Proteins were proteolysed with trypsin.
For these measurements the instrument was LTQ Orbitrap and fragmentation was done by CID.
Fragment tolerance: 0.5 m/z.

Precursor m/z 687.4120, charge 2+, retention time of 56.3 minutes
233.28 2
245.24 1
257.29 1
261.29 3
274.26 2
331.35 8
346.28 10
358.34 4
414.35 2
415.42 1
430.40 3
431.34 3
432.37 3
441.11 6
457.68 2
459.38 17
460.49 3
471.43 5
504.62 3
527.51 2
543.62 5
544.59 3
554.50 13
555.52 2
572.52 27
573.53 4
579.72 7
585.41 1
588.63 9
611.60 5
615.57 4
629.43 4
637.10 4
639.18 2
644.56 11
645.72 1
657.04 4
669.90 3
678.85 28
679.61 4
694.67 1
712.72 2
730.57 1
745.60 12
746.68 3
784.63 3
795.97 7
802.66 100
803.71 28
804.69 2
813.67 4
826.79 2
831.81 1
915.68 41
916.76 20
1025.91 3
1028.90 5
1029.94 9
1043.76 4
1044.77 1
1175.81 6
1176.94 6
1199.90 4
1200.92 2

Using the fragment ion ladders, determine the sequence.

The precursor sits at m/z 687.4120 with charge 2+, so the neutral mass is 1372.809 Da.

y ions: C-terminus first, starting mass water plus a proton (19.018):
y(n) 331.35: +312.33 = possibly R + R
y(n) 430.40: +99.05 = V
y(n) 543.62: +113.22 = L/I
y(n) 644.56: +100.94 = T
y(n) 745.60: +101.04 = T
y(n) 802.66: +57.06 = G
y(n) 915.68: +113.02 = L/I
y(n) 1028.90: +113.22 = L/I
y(n) 1175.81: +146.91 = F
Step from the final y ion to the whole peptide (MH+): 198.01 = perhaps P + T, or V + V (order unknown)

b series, N-terminal residue first, counted from a proton (1.007):
b(n) 346.28: +345.27 = an unresolved gap
b(n) 459.38: +113.10 = L/I
b(n) 572.52: +113.14 = L/I
b(n) 629.43: +56.91 = G
b(n) 730.57: +101.14 = T
b(n) 1043.76: +313.19 = an unresolved gap
b(n) 1199.90: +156.14 = perhaps R, or G + V (order unknown)
Delta mass, final b ion to full peptide (MH+ minus water): 155.91 = R

These steps get as far as {198.01}FLLGTTLV{156.14}R, leaving the gaps open. Mass does not tell L from I, so L stands for either.

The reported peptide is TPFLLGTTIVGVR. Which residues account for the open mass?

The gap of 198.01 is TP, calculated 198.100.
The gap of 156.14 is GV, calculated 156.090.
Total: 1372.808 Da calculated, 1372.809 Da from the precursor.

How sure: 0.99
Annotated peaks: [(331.35, "y3"), (346.28, "b3"), (430.40, "y4"), (459.38, "b4"), (460.49, "b4 13C"), (543.62, "y5"), (554.50, "b5-H2O"), (555.52, "b5-H2O 13C"), (572.52, "b5"), (573.53, "b5 13C"), (588.63, "y11++"), (611.60, "b6-H2O"), (629.43, "b6"), (637.10, "y12++"), (644.56, "y6"), (645.72, "y6 13C"), (678.85, "prec-H2O++"), (730.57, "b7"), (745.60, "y7"), (746.68, "y7 13C"), (784.63, "y8-H2O"), (802.66, "y8"), (803.71, "y8 13C"), (813.67, "b8-H2O"), (915.68, "y9"), (916.76, "y9 13C"), (1028.90, "y10"), (1043.76, "b10"), (1044.77, "b10 13C"), (1175.81, "y11"), (1199.90, "b12"), (1200.92, "b12 13C")]